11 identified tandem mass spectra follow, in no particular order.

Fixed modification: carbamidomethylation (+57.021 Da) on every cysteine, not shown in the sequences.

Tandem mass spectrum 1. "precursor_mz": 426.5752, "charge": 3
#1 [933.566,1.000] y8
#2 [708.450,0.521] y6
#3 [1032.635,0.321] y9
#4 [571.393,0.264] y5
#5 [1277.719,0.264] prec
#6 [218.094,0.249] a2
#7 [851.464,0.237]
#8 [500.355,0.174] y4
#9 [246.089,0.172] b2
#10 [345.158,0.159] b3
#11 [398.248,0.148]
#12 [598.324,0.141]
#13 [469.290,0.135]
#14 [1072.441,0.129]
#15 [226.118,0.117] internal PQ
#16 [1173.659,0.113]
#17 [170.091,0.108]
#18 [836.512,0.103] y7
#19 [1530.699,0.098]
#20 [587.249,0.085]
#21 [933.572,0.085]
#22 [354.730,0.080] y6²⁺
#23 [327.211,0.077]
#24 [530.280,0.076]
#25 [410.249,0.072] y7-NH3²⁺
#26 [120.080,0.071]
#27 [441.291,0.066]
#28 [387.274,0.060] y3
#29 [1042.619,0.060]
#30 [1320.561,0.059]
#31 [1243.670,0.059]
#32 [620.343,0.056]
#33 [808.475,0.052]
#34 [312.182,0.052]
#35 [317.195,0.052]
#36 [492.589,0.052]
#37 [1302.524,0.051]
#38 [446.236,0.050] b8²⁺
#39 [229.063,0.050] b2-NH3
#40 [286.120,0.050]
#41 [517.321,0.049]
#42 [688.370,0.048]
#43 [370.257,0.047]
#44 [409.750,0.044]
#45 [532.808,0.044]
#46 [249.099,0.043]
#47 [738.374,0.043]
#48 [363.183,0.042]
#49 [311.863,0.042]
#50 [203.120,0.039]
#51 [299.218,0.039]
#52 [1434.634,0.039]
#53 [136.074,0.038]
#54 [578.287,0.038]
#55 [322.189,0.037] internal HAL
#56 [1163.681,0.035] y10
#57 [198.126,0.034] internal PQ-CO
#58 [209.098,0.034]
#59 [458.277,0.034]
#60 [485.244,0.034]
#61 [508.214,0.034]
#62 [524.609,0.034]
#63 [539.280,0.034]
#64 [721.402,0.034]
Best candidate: NMVPQHALVIR
Probability: 99%

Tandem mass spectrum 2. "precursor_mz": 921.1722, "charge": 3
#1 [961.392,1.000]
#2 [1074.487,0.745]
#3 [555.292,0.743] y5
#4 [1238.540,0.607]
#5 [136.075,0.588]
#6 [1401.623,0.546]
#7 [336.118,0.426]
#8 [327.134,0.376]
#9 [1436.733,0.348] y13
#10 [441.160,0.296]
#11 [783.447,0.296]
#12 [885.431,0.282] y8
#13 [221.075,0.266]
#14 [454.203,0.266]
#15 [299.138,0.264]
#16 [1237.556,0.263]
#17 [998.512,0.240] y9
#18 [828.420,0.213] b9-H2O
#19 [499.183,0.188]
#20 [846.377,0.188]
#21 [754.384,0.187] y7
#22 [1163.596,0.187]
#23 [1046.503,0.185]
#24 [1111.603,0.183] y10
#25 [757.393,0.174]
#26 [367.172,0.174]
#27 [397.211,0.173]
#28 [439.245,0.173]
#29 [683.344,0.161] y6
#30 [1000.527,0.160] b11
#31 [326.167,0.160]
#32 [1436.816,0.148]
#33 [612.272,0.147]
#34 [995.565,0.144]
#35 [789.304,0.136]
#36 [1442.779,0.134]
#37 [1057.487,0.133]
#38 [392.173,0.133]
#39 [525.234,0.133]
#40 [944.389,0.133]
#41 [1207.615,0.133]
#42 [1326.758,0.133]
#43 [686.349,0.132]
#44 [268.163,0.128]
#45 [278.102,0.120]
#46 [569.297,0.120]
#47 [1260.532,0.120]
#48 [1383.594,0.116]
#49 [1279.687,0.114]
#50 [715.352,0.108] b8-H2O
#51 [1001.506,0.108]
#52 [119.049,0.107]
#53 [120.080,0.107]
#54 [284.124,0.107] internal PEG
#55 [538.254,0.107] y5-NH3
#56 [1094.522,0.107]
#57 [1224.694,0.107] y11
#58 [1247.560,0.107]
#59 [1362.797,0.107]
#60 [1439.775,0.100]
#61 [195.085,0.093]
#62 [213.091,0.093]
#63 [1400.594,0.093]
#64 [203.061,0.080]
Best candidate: VTM(ox)GVAASLPGLVLPDILLMAQPPEGR
Probability: 90%

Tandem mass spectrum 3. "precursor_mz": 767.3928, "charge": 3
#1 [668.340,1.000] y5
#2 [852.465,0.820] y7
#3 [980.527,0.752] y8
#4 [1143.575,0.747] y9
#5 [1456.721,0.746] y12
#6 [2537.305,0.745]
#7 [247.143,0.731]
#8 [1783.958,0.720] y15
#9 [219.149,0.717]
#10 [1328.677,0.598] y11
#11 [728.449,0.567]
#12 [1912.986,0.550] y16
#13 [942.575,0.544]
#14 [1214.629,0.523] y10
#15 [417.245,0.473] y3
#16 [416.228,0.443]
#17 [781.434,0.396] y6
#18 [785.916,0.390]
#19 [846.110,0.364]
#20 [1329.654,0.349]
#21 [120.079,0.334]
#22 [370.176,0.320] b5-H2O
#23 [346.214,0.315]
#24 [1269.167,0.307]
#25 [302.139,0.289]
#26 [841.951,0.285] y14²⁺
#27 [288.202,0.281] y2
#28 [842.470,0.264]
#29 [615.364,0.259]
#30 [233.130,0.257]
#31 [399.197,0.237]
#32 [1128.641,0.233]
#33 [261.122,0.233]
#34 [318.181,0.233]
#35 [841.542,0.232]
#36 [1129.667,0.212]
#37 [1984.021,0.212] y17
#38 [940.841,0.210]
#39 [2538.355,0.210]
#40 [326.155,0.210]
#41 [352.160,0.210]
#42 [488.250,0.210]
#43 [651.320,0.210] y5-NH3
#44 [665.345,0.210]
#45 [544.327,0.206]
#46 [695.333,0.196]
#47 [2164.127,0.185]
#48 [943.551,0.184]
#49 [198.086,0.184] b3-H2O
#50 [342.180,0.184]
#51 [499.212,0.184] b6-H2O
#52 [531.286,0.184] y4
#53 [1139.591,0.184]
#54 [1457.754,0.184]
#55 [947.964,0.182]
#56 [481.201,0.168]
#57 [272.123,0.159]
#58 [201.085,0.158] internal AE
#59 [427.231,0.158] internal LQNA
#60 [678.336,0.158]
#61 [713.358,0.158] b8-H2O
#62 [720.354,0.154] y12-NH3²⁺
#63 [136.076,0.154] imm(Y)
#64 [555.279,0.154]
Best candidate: GTGTAETLLQNAYQAIHNELR
Probability: 99%

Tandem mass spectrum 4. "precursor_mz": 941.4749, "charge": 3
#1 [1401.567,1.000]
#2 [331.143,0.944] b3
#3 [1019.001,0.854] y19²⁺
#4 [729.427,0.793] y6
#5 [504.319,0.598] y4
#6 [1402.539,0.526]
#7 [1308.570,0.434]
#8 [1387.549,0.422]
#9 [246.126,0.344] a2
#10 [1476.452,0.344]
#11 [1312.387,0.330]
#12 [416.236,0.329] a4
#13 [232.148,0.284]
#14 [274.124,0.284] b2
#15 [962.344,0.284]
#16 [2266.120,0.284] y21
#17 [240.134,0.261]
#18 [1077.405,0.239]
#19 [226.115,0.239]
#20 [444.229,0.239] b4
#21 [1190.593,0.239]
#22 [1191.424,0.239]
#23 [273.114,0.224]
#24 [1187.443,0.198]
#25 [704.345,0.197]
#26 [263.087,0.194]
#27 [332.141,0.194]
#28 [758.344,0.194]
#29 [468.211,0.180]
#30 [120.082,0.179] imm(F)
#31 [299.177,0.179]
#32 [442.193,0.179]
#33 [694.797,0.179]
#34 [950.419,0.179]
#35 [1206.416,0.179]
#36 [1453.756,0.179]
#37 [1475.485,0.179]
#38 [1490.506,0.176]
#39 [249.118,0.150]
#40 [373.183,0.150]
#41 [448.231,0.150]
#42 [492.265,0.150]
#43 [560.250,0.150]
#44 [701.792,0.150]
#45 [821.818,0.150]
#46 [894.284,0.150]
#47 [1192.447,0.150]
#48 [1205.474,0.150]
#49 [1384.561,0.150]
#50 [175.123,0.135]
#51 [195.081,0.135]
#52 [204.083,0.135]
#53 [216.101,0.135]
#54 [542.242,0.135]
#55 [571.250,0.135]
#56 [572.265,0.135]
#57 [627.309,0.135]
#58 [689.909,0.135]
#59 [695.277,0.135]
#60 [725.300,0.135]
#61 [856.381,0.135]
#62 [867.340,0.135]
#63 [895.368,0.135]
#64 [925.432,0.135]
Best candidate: LCGILTQPNGPFAACHGALDPQPFLK
Probability: 90%

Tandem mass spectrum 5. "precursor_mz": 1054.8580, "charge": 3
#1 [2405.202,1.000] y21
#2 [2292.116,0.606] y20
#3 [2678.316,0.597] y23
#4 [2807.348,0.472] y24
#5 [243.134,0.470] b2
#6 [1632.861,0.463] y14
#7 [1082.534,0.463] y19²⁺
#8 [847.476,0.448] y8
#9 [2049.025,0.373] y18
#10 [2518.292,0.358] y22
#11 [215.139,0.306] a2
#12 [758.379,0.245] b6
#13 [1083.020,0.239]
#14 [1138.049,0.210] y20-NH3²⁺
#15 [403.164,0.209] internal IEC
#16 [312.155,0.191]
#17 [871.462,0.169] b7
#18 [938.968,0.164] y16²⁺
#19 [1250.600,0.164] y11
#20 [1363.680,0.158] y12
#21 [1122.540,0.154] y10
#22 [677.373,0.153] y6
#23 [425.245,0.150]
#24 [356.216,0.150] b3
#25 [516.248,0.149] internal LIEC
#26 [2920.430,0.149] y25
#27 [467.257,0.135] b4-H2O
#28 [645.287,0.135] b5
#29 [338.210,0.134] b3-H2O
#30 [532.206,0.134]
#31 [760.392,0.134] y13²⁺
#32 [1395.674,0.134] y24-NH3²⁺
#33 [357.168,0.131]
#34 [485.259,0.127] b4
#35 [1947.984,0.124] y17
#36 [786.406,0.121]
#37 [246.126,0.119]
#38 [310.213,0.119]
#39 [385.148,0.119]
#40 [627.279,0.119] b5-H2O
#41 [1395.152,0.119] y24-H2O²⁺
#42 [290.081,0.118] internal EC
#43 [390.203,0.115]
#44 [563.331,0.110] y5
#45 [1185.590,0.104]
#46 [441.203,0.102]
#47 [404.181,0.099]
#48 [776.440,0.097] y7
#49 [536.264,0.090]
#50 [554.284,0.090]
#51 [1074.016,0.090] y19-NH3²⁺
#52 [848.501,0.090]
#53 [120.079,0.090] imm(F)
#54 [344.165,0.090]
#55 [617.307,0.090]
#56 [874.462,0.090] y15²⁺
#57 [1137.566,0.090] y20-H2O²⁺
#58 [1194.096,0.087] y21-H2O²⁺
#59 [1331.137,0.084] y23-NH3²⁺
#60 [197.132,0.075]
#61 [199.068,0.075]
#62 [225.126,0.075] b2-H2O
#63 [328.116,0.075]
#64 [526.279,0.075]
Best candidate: ELIECILQDTAEDLRLQCDAVNLAFGR
Probability: 99%

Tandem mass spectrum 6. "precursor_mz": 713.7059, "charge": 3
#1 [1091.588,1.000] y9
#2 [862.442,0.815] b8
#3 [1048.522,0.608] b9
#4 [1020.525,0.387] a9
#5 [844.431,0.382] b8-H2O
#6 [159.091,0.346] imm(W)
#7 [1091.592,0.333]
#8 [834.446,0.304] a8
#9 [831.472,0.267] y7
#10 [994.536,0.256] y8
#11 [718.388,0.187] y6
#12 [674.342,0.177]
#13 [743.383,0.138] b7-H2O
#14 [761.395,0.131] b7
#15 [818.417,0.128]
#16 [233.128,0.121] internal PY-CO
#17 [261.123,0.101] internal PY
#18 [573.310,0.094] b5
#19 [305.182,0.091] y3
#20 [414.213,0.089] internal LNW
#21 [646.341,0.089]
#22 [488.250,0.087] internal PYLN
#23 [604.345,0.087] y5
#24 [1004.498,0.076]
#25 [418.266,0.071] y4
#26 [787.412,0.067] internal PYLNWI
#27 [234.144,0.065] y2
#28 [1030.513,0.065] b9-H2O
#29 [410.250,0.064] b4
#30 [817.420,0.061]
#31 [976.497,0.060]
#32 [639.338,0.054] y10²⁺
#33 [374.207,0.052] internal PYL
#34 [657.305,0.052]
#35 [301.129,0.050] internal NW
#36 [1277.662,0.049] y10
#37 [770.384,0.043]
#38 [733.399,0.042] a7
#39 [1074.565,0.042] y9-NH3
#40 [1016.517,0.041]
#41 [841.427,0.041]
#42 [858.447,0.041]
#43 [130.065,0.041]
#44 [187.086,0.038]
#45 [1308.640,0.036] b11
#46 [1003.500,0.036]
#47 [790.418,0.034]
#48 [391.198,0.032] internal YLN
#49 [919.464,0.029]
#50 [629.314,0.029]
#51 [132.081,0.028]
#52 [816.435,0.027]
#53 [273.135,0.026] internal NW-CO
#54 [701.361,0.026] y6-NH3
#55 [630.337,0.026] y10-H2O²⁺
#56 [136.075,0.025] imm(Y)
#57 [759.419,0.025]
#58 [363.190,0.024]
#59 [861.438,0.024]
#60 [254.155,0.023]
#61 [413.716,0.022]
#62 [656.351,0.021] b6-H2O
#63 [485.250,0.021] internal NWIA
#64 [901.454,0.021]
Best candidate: RPGVYTSTWPYLNWIASK
Probability: 99%

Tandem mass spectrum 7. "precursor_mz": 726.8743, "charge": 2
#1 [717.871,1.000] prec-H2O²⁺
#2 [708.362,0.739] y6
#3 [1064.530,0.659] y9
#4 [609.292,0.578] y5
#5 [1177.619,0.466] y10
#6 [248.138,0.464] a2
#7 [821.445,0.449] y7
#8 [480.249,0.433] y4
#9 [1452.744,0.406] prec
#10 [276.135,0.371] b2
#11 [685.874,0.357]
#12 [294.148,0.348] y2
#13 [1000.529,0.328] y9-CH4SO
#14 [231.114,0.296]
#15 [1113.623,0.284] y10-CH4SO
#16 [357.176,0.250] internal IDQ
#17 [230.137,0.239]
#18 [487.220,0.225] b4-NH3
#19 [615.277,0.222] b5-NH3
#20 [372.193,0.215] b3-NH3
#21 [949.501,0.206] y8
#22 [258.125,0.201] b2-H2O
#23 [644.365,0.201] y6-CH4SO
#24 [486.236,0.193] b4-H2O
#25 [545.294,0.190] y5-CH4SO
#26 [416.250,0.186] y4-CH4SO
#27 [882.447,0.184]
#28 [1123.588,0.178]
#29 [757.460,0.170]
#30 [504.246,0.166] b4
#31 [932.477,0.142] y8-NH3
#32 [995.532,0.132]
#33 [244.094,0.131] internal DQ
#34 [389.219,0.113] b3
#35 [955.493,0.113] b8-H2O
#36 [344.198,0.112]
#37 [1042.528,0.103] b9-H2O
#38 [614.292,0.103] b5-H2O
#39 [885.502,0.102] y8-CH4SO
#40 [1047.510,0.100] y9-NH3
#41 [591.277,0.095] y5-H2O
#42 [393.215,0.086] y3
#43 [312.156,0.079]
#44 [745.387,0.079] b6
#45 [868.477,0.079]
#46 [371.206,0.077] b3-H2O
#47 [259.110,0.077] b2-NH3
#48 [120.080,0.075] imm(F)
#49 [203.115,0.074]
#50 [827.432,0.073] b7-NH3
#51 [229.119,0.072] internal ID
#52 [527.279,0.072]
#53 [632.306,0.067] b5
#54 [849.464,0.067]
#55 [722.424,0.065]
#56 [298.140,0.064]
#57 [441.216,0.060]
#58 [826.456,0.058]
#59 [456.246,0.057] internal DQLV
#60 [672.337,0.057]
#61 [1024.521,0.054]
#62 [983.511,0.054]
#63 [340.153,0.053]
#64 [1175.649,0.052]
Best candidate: QFIDQLVESVM(ox)K
Probability: 99%

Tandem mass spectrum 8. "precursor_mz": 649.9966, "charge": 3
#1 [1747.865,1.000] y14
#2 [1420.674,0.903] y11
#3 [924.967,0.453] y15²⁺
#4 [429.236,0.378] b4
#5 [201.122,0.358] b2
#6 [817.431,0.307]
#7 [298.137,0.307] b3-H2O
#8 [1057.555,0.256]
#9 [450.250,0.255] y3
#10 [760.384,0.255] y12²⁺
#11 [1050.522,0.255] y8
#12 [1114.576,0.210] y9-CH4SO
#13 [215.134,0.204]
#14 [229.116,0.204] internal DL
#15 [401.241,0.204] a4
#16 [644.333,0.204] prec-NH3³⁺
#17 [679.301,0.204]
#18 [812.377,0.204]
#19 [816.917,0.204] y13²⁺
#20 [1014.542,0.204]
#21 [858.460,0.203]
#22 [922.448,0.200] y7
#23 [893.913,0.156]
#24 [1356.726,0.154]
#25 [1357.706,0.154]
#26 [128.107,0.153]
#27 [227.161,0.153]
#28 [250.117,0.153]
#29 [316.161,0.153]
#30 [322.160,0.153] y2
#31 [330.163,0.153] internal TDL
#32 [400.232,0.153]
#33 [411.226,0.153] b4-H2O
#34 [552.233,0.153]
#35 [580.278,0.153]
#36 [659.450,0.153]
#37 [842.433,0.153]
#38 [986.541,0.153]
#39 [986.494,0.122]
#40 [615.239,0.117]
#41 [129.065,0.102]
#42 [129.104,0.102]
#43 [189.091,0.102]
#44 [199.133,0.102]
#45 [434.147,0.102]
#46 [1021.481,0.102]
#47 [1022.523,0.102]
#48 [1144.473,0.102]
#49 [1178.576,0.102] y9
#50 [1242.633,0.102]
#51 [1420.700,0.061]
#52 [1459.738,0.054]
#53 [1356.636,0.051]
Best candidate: VTDLVNQQQTLEEKM(ox)R
Probability: 99%

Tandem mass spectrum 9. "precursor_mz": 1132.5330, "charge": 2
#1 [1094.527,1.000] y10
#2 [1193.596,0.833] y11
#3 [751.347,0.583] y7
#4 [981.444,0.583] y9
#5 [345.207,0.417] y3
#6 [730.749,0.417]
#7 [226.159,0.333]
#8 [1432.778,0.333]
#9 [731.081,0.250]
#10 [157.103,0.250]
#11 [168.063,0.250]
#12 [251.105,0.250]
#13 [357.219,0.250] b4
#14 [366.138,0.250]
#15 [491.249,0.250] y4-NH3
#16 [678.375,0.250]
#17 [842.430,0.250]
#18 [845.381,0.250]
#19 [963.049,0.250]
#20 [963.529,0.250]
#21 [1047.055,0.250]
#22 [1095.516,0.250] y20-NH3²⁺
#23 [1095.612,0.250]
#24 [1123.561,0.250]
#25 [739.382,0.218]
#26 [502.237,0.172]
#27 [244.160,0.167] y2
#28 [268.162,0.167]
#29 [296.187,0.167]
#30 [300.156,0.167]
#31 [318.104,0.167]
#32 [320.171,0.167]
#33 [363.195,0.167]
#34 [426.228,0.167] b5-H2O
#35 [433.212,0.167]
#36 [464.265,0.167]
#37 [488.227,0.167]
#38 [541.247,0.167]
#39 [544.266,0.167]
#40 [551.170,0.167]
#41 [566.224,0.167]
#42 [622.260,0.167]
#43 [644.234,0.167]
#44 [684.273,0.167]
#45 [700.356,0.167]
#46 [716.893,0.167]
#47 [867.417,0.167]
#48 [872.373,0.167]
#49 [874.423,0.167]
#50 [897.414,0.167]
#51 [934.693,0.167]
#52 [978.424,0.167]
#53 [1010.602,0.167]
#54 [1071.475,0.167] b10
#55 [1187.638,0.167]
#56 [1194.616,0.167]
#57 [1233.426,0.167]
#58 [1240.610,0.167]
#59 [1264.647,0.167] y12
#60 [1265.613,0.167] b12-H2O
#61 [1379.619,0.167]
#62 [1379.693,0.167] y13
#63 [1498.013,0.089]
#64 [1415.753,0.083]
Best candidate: GVVTSYDYDAVLTEAGDYTPK
Probability: 90%

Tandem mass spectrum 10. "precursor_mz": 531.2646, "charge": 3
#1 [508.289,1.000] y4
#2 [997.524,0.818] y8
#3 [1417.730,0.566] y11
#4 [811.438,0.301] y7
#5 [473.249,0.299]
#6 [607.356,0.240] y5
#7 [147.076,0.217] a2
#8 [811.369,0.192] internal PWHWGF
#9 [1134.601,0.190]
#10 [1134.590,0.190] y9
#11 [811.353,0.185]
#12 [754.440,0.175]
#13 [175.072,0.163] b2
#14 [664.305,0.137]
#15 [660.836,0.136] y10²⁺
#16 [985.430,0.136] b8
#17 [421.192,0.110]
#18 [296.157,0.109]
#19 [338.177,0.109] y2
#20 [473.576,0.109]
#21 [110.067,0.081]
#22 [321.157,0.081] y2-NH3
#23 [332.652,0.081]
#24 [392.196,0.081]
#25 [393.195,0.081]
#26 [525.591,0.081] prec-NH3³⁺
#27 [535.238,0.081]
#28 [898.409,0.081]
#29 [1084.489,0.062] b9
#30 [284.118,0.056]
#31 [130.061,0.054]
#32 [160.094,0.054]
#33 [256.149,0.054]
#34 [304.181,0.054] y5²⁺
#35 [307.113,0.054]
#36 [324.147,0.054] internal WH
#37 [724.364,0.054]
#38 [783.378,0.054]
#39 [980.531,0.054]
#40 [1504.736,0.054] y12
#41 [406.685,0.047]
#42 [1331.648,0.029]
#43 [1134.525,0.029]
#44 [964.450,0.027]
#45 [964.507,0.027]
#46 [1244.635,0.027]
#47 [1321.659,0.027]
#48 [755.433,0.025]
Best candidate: SSPWHWGFVGIYR
Probability: 99%

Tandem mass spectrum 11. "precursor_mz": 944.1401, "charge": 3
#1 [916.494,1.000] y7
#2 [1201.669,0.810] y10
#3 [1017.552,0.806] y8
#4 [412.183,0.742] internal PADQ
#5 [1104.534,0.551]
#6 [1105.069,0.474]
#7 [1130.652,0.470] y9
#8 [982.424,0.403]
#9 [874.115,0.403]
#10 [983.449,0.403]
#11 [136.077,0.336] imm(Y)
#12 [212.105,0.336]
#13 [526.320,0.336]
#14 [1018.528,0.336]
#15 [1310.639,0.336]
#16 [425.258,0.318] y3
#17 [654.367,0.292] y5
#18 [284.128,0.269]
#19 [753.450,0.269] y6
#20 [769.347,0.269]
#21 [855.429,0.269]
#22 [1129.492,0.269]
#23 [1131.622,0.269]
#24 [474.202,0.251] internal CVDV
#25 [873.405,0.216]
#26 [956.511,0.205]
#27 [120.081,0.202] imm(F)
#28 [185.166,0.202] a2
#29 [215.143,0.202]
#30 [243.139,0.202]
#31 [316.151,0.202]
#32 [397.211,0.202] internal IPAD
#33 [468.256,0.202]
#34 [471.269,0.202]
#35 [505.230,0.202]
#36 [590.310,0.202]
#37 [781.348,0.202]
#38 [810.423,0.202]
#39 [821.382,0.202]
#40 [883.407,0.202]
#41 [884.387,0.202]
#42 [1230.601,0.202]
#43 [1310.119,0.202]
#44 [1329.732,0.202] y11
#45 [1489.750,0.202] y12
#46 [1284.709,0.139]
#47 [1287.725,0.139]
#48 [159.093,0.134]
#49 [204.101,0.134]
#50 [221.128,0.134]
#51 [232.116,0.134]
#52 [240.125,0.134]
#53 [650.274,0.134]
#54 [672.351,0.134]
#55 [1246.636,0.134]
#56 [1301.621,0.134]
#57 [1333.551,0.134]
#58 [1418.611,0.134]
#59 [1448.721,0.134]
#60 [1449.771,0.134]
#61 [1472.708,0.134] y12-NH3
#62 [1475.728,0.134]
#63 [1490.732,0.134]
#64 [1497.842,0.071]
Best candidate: VIPADQPCVDVFCQALTYVQTIHR
Probability: 90%

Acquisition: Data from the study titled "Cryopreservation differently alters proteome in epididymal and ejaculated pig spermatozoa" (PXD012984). Material from Sus scrofa domesticus was analysed. Conditions of this sample: material: spermatozoa. Enzyme used for proteolysis: trypsin. Run on TripleTOF 5600.